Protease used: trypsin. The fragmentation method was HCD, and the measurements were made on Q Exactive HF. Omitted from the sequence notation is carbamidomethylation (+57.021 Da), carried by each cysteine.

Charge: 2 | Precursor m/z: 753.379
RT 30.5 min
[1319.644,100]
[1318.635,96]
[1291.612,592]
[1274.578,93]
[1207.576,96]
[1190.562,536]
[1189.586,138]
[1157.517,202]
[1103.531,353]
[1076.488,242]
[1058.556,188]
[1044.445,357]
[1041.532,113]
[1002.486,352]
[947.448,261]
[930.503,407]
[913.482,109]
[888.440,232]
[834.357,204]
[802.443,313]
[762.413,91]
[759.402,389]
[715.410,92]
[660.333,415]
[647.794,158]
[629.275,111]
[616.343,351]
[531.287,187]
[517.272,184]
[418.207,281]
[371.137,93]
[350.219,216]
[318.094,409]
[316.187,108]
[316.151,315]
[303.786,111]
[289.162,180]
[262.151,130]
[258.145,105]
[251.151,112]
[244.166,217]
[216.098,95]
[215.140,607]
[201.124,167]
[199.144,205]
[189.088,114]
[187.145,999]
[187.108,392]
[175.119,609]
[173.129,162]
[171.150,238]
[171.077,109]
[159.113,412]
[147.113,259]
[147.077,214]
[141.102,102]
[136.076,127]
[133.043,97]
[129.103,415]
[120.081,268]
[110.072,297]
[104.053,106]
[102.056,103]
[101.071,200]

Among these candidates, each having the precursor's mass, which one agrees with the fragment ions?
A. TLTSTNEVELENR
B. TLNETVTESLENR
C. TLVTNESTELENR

A, namely TLTSTNEVELENR. The b and y ions that match come to 13 for A, 8 for B and 7 for C.

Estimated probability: 99%
Identified fragments: 175.119: y1 +R | 289.162: y2 +N | 418.207: y3 +E | 531.287: y4 +L | 660.333: y5 +E | 759.402: y6 +V | 888.440: y7 +E | 1002.486: y8 +N | 1103.531: y9 +T | 1190.562: y10 +S | 1291.612: y11 +T | 215.140: b2 +TL | 316.187: b3 +T | 1274.578: y11-NH3 | 187.145: a2 | 102.056: Imm-E